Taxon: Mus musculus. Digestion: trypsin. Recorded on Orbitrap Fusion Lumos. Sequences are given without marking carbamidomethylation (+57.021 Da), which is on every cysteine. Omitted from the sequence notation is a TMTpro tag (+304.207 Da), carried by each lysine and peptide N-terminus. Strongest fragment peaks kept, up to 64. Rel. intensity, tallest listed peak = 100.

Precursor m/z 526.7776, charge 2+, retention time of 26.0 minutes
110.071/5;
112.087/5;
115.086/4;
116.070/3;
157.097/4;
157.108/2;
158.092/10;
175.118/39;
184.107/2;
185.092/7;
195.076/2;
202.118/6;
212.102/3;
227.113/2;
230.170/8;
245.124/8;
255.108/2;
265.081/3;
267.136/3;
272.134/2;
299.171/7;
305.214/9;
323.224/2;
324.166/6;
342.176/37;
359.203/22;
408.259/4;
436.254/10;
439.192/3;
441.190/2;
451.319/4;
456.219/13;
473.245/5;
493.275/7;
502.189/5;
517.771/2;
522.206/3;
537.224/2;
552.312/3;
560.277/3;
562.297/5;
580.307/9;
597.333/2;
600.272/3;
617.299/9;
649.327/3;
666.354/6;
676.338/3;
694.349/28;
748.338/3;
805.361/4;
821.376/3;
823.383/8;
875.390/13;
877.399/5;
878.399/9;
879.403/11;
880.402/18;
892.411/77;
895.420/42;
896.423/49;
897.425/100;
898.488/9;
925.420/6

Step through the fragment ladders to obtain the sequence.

The uncharged mass of the precursor at m/z 526.7776 (2+) is 1051.541 Da.

With water plus a proton (19.018) as the starting point, the y ladder from the C-terminus reads:
y1 175.118: +156.100 = R
y3 359.203: +184.085 = a gap that could be P + S
y4 473.245: +114.042 = N
y5 560.277: +87.032 = S
y6 617.299: +57.022 = G
From the last y ion to the intact peptide (MH+): 435.25 = M with the terminal +304.21

b ions read from the N-terminal end; the starting point is a proton (1.007):
b1 436.254: +435.247 = M with the terminal +304.21
b2 493.275: +57.021 = G
b3 580.307: +87.032 = S
b4 694.349: +114.042 = N
Remainder from the last b ion to MH+ minus water: 340.19 = a gap that this step does not resolve

Reading, N- to C-terminus: MGSN<184.085>R (unresolved stretches are given as masses).

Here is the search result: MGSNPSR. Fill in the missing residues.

The gap of 184.085 is PS, calculated 184.085.
Calculated mass 1051.541 Da; observed 1051.541 Da.

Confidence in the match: 98%
Fragment annotation:
112.087	R-NH3 immonium
157.108	y1-H2O
158.092	y1-NH3
175.118	y1
245.124	y2-NH3
305.214	cleaved tag
342.176	y3-NH3
359.203	y3
408.259	a1
436.254	b1
456.219	y4-NH3
473.245	y4
493.275	b2
517.771	parent-H2O^2+
552.312	a3
560.277	y5
562.297	b3-H2O
580.307	b3
600.272	y6-NH3
617.299	y6
666.354	a4
676.338	b4-H2O
694.349	b4